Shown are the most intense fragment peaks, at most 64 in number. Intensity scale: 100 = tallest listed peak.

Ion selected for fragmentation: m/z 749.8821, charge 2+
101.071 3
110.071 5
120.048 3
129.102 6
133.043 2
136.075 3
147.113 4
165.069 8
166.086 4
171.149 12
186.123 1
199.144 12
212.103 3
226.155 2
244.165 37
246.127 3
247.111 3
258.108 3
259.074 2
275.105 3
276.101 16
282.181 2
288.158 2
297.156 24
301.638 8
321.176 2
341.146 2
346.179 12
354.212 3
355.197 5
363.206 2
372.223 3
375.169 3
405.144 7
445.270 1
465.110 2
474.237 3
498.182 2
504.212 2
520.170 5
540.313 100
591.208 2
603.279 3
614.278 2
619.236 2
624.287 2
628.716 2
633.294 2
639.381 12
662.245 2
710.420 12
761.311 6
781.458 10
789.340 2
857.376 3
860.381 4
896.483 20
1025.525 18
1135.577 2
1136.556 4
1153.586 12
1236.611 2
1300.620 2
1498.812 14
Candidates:
#1 VVM[Oxidation]QEDAAVPAQPK [almost certain, 99%]
Modified residues: oxidation on M3
Theoretical neutral mass: 1497.7497 Da
Share of listed intensity explained: 79%
Cleavages seen: 11 of 13
Protein: Hepatocyte growth factor activator (hgfac.L, A0A974DXW0)
Precursor neutral mass: 1497.750 Da
What each peak is:
101.071 3 imm(Q)
110.071 5 n/a
120.048 3 n/a
129.102 6 y1-H2O
133.043 2 n/a
136.075 3 n/a
147.113 4 y1
165.069 8 n/a
166.086 4 n/a
171.149 12 a2
186.123 1 n/a
199.144 12 b2
212.103 3 n/a
226.155 2 y2-H2O
244.165 37 y2
246.127 3 n/a
247.111 3 VM[Oxidation] internal
258.108 3 QE internal
259.074 2 n/a
275.105 3 n/a
276.101 16 M[Oxidation]Q internal
282.181 2 b3-CH4SO
288.158 2 n/a
297.156 24 PAQ internal
301.638 8 n/a
321.176 2 n/a
341.146 2 n/a
346.179 12 b3
354.212 3 y3-H2O
355.197 5 y3-NH3
363.206 2 n/a
372.223 3 y3
375.169 3 VM[Oxidation]Q internal
405.144 7 M[Oxidation]QE internal
445.270 1 n/a
465.110 2 n/a
474.237 3 b4
498.182 2 n/a
504.212 2 VM[Oxidation]QE internal
520.170 5 M[Oxidation]QED internal
540.313 100 y5
591.208 2 n/a
603.279 3 b5
614.278 2 n/a
619.236 2 n/a
624.287 2 n/a
628.716 2 n/a
633.294 2 n/a
639.381 12 y6
662.245 2 n/a
710.420 12 y7
761.311 6 n/a
781.458 10 y8
789.340 2 b7
857.376 3 n/a
860.381 4 b8
896.483 20 y9
1025.525 18 y10
1135.577 2 y11-H2O
1136.556 4 y11-NH3
1153.586 12 y11
1236.611 2 n/a
1300.620 2 y12
1498.812 14 n/a

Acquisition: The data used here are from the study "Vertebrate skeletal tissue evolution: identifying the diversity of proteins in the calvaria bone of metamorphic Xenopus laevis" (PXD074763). The sample is from Xenopus laevis. Conditions of this sample: material: calvaria bone (frontoparietal); time: stage NF60 (metamorphic tadpole). The peptides come from proteins digested with trypsin. The spectra were recorded on Q Exactive HF-X. Fragments with a clear isotope pattern were recalculated as singly charged ions.